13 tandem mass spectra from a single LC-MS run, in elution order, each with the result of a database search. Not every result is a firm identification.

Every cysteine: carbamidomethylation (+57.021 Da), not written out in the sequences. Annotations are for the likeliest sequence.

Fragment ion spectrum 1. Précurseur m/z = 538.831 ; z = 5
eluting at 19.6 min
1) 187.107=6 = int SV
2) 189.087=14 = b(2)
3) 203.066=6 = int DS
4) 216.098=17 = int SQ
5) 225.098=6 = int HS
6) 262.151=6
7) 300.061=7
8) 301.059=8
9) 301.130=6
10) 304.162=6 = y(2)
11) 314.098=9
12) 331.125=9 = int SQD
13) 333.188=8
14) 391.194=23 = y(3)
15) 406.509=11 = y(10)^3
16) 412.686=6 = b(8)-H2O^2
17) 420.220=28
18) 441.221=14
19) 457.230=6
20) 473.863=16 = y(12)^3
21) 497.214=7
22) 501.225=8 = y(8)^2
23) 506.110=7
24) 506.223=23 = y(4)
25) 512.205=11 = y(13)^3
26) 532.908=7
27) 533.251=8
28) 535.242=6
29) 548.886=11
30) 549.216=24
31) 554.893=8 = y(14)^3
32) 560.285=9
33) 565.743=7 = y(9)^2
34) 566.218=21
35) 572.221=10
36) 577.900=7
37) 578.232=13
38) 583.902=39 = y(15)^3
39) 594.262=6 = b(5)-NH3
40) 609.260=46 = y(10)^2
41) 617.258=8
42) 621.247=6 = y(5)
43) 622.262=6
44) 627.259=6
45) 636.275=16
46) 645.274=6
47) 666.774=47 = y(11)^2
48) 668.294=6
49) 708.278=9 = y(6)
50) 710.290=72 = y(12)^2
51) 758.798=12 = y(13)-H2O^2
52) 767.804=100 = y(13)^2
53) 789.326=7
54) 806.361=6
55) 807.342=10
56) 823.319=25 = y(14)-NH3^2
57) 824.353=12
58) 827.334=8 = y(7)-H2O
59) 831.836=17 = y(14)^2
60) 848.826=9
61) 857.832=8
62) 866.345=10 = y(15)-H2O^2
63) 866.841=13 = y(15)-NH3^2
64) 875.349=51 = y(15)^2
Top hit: TSR[Deamidated]HQGSSVSQDSDSERHSDDSER (prob. 0.98)

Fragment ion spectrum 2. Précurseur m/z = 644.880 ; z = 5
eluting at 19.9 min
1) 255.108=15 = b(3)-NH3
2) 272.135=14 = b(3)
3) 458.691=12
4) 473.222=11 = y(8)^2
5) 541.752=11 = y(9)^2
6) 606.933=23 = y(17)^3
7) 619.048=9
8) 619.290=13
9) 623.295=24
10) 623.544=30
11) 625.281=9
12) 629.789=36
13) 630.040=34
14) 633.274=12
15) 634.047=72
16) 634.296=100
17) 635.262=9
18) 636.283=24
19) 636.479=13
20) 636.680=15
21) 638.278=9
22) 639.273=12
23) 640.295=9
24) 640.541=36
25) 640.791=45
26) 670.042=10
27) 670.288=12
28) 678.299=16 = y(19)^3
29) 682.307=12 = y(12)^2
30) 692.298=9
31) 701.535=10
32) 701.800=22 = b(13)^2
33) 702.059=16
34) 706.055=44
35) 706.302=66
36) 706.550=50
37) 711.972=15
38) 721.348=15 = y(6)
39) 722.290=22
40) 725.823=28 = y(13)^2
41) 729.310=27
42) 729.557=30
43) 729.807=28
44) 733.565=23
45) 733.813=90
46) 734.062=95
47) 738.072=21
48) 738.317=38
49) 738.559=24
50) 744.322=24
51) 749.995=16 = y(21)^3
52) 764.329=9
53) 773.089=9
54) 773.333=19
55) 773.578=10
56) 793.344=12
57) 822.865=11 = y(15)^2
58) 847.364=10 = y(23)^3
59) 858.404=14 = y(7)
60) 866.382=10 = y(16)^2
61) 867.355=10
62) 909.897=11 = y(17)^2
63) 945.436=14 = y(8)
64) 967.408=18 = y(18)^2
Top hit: GGR[Deamidated]QGSHYEQSVDSSGHSGSHHSHTTSQER (prob. 0.90)

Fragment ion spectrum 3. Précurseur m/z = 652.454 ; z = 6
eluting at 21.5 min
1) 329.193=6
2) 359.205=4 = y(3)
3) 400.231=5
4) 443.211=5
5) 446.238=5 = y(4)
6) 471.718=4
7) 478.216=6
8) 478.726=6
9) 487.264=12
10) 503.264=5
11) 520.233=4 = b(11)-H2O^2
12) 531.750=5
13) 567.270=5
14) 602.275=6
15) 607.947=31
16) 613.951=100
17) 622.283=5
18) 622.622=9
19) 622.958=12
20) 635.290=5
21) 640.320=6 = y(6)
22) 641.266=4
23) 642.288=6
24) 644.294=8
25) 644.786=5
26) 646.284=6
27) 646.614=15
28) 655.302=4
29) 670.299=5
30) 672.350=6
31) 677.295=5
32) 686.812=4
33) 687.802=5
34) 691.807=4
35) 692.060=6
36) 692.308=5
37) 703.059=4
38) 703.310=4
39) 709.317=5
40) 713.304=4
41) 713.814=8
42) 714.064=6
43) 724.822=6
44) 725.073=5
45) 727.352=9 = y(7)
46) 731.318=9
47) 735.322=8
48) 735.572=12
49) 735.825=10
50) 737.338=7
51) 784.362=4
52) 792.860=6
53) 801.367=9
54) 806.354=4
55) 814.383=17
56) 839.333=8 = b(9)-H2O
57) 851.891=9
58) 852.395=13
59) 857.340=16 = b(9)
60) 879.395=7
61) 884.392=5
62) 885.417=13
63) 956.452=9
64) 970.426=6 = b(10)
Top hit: SEQHGSSSGLSSSYGQHGSGSHQSSGHGRQGSGSGHSPSR isolated at M+3 (prob. 0.50)

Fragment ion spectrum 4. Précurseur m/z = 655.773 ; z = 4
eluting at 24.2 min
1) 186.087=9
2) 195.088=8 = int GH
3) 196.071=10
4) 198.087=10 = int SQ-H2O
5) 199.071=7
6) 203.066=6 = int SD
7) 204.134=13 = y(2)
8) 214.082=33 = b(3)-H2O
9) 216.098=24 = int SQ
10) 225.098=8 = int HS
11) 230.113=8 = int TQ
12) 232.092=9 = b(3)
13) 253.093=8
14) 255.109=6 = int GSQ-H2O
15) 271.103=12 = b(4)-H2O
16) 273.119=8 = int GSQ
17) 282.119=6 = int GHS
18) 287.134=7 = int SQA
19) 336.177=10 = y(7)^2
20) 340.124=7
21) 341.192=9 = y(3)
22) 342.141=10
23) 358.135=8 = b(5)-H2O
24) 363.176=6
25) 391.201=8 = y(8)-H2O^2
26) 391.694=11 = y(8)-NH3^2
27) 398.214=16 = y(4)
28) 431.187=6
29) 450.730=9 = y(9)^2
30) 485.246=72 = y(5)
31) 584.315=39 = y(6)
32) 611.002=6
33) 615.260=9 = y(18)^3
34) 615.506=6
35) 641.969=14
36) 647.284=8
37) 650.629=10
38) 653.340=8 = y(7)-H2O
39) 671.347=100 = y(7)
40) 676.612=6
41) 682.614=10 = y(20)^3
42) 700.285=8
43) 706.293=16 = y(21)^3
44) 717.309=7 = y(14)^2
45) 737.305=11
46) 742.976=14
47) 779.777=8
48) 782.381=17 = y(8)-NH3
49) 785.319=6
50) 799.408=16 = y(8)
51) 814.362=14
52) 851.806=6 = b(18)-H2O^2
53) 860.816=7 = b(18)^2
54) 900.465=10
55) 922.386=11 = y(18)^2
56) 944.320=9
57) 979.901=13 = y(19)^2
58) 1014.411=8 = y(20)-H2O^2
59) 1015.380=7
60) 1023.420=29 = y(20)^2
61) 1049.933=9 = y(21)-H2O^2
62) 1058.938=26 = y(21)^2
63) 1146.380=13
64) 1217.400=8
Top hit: GSSGSQASDSEGHSEN[Deamidated]SDTQSVSGHGK (prob. 0.90)

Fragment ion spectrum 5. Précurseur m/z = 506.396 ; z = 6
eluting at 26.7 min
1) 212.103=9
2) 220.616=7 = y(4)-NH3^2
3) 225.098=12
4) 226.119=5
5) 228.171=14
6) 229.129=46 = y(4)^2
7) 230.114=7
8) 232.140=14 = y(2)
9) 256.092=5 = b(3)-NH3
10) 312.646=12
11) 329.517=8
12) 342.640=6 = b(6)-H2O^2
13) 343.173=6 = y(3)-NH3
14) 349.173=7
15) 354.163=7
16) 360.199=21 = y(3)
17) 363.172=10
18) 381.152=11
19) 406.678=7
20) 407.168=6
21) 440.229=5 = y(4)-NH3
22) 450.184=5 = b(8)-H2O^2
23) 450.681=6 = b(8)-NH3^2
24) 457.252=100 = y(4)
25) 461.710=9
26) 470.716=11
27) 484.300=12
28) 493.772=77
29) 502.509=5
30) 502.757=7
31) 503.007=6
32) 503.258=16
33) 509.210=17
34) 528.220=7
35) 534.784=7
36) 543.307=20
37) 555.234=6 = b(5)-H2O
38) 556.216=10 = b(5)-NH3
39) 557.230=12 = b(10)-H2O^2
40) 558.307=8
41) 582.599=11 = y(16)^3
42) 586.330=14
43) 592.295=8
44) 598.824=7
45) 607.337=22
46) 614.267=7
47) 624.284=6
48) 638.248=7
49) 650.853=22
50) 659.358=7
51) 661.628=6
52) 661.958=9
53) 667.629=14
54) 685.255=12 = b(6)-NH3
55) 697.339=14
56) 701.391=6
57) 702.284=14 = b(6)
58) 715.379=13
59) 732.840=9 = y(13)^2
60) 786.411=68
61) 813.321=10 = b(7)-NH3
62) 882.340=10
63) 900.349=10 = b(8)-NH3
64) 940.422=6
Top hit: QGSYHEQSVDRSGHSGYHHSHTTPQGR isolated at M+1 (prob. 0.55); alternatively QGSYHEQ[Deamidated]SVDRSGHSGYHHSHTTPQGR (prob. 0.30)
Deamidation and a 13C precursor both add about 1 Da.

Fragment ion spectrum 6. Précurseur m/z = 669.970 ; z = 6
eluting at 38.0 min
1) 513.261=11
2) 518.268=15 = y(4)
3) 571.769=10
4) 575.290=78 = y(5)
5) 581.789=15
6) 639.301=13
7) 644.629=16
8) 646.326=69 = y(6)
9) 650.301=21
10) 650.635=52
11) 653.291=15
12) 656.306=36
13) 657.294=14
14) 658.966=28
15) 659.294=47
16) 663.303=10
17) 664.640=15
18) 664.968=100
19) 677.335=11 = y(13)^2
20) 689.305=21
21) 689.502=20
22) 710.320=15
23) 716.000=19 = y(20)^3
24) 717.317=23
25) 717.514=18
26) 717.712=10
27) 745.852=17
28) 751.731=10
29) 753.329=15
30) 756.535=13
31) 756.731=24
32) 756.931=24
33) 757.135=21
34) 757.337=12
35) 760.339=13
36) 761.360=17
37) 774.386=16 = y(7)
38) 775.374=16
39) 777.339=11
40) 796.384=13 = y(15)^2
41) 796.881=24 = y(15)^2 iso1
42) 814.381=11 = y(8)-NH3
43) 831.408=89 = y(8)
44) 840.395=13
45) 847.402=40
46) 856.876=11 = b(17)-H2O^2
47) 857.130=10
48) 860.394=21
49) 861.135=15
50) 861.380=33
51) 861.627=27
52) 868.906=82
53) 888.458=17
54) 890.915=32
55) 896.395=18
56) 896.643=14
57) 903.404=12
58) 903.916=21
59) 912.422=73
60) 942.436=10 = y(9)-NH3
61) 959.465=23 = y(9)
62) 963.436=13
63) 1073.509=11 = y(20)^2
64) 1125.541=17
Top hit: TTGRRGSGHSESSDSEVHSWGSHTHSGHIQGQAGSQQR isolated at M+2 (prob. 0.90)

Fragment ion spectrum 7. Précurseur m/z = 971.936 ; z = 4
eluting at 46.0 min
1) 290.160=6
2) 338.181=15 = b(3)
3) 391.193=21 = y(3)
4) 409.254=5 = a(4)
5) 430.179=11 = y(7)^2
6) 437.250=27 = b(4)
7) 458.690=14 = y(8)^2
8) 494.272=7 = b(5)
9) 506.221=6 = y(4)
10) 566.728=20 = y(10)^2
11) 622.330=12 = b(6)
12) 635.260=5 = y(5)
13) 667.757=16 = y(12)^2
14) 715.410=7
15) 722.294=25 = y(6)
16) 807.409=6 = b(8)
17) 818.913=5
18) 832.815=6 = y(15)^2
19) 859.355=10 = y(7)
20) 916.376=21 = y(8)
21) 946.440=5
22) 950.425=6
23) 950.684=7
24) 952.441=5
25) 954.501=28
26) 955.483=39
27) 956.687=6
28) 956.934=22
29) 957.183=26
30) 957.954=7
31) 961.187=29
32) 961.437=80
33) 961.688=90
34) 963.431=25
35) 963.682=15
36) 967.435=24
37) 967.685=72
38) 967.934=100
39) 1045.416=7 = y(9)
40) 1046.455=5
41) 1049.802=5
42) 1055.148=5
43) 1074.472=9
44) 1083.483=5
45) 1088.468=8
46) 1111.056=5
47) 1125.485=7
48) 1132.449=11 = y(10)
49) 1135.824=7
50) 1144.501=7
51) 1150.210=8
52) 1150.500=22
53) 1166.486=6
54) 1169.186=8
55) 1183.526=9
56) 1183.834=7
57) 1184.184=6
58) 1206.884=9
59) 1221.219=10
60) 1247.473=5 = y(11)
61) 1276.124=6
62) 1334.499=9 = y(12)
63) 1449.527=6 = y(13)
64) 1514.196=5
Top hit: HSLVGQGQSSGPRTSRPRGSSVSQDSDSEGHSEDSER isolated at M+2 (prob. 0.70); alternatively HSLVGQGQSSGPRTSRPRGSSVSQ[Deamidated]DSDSEGHSEDSER isolated at M+1 (prob. 0.10); alternatively HSLVGQGQ[Deamidated]SSGPRTSRPRGSSVSQDSDSEGHSEDSER isolated at M+1 (prob. 0.10)
Deamidation and a 13C precursor both add about 1 Da.

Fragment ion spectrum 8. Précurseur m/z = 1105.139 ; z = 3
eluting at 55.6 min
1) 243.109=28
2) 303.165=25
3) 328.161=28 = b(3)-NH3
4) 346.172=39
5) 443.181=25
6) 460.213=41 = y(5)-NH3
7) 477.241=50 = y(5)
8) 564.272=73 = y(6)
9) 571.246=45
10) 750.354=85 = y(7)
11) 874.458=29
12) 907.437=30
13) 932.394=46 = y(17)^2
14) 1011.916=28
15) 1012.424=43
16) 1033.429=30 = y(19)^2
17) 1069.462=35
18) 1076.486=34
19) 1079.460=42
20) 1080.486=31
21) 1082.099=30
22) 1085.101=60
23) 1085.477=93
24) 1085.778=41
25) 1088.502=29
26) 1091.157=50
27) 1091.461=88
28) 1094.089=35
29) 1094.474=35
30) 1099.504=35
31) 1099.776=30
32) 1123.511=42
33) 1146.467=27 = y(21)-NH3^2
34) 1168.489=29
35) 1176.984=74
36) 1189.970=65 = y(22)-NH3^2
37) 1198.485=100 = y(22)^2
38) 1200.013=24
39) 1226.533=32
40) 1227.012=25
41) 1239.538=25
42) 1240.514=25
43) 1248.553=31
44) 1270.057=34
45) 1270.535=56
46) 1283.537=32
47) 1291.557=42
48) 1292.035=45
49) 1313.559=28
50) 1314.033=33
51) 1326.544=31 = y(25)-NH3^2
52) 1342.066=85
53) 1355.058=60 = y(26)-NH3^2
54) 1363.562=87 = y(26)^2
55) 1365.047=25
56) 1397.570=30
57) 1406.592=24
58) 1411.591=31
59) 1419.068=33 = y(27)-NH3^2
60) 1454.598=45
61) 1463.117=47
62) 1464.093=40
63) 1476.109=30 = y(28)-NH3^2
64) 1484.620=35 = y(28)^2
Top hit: TSRNQGSSVSQDSDSQ[Deamidated]GHSEDSERWSGSASR isolated at M+1 (prob. 0.75); alternatively TSRN[Deamidated]QGSSVSQDSDSQGHSEDSERWSGSASR isolated at M+1 (prob. 0.10)

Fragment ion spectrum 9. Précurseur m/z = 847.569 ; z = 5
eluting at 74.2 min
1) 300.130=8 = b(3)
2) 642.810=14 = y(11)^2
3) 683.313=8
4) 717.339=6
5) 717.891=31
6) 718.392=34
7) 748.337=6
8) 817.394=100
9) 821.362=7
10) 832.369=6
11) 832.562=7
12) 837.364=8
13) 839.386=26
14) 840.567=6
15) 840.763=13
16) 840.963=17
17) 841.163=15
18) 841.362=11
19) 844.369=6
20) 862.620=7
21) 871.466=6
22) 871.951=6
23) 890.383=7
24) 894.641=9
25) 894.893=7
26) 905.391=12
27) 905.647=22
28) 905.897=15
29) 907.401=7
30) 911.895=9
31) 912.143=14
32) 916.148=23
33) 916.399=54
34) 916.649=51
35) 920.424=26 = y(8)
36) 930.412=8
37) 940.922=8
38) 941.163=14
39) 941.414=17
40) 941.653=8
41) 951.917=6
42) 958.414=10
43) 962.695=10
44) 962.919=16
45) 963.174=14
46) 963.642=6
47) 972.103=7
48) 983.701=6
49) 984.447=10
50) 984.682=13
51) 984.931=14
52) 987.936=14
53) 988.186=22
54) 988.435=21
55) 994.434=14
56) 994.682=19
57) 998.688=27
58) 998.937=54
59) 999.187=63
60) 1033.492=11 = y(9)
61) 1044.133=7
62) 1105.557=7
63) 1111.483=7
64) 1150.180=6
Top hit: NQGSSVSQDSDSQGHSEDSERWSGSASRNHLGSAWEQSR isolated at M+1 (prob. 0.20); alternatively NQGSSVSQDSDSQGHSEDSERWSGSASRN[Deamidated]HLGSAWEQSR (prob. 0.20); alternatively N[Deamidated]QGSSVSQDSDSQGHSEDSERWSGSASRNHLGSAWEQSR (prob. 0.05)

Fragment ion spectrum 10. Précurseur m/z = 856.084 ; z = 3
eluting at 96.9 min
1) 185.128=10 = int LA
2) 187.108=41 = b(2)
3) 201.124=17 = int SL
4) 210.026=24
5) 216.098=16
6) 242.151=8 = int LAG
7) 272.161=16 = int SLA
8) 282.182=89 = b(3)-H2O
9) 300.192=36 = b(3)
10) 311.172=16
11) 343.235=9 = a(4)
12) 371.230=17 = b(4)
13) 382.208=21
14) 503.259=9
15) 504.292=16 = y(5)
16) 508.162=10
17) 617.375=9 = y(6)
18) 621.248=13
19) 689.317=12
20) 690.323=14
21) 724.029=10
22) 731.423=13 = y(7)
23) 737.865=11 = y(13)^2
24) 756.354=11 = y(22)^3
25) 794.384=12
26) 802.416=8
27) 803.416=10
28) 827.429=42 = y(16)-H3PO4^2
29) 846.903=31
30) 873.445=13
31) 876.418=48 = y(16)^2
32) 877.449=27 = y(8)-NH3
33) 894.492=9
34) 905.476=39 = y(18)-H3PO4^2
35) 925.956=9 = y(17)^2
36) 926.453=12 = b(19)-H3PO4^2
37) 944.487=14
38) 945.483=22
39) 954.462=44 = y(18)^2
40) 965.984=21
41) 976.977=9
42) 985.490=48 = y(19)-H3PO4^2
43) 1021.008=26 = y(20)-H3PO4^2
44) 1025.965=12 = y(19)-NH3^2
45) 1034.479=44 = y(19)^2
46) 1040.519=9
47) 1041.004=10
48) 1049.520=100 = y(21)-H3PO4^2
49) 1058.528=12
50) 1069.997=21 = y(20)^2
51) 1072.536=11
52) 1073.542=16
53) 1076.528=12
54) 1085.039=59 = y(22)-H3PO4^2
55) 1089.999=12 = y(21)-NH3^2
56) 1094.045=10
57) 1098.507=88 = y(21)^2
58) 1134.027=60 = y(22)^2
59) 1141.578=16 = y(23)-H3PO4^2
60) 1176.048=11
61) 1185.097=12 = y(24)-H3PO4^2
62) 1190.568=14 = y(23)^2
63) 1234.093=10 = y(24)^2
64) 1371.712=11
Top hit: VSLAGACGVGGYGSRS[Phospho]LYNLGGSKR (prob. 0.55); alternatively VSLAGACGVGGYGS[Phospho]RSLYNLGGSKR (prob. 0.40)
The doubt is over which residue is modified.

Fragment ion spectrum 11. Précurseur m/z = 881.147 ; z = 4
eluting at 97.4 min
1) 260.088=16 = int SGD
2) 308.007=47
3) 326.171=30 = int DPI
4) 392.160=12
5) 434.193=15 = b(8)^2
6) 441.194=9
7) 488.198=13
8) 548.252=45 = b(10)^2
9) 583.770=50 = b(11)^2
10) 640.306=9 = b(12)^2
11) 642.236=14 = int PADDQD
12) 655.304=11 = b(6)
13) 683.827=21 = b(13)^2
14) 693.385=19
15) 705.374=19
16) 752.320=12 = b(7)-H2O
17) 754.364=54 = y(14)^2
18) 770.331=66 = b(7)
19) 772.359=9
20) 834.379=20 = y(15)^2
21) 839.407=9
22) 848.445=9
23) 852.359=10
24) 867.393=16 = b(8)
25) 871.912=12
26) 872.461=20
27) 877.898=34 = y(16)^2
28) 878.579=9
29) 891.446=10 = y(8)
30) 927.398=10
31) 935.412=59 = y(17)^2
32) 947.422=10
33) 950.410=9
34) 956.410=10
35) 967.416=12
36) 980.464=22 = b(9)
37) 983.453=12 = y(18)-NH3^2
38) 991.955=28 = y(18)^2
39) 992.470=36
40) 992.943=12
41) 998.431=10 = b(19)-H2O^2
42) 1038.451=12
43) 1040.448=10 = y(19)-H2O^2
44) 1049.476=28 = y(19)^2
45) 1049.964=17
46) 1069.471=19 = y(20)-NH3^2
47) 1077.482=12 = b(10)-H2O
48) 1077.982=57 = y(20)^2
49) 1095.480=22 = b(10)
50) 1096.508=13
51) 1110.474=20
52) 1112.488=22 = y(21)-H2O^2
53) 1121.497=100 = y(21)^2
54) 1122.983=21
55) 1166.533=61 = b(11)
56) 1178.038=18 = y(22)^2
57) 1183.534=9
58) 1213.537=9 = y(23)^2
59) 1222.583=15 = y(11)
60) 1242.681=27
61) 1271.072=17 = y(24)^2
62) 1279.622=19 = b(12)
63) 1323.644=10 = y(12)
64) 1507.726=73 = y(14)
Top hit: KPADDQDPIDALSGDLDSCPSTTETSQNTAKDK isolated at M+1 (prob. 0.90)

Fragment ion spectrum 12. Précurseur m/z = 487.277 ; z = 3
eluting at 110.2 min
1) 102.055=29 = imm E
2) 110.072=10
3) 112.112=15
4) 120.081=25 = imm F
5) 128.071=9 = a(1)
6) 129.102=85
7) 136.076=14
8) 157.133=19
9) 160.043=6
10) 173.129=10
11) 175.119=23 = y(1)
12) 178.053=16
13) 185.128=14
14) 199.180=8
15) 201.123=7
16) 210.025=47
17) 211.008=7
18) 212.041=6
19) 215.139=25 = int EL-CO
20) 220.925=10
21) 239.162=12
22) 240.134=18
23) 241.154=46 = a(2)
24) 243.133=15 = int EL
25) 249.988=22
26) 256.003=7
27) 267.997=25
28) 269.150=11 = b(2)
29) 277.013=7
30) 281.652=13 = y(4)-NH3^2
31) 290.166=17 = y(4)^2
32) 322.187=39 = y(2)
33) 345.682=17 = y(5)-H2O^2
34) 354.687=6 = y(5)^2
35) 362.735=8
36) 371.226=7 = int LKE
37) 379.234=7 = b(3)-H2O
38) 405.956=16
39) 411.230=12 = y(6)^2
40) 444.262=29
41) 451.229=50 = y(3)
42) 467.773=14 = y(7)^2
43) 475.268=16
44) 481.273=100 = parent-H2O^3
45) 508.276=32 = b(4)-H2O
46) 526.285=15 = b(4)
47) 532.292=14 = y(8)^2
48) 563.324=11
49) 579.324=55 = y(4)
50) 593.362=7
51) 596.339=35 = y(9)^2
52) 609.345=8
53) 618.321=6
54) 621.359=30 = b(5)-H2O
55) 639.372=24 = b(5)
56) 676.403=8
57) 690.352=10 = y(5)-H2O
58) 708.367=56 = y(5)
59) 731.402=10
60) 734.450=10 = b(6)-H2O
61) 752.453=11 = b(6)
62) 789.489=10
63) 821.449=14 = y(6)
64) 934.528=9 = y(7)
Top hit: [Delta:H(2)C(2)]-ELKELLEKEFR (prob. 0.80)

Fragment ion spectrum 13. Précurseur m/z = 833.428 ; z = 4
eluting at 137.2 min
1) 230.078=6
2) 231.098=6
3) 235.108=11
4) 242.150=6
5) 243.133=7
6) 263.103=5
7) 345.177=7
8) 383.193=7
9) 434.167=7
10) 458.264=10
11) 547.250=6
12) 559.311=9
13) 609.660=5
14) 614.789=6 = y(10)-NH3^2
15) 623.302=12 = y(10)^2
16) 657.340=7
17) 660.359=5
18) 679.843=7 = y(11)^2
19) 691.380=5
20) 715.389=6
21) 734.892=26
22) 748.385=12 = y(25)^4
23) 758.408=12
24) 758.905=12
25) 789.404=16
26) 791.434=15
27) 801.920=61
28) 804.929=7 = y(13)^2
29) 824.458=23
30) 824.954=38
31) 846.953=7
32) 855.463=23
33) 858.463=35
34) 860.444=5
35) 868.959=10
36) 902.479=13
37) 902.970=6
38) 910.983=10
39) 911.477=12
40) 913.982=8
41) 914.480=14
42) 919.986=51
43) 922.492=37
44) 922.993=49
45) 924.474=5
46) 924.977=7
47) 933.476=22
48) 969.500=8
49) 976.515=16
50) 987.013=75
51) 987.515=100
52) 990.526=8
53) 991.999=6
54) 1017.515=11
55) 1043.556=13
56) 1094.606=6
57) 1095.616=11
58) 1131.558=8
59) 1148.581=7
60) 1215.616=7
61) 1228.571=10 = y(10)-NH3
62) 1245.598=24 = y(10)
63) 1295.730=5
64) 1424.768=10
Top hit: NLLESYHVPELIKDAHLLVESKNLDFQK with a calcium ion in place of two protons (+37.947 Da) (unlocalised) (prob. 0.40)

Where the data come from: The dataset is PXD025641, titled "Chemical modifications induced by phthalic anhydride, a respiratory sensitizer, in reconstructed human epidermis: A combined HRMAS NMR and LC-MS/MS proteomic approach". Sample from Homo sapiens. Sample details: material: reconstructed human epidermis. The peptides come from proteins digested with trypsin. Data acquired on Q Exactive HF.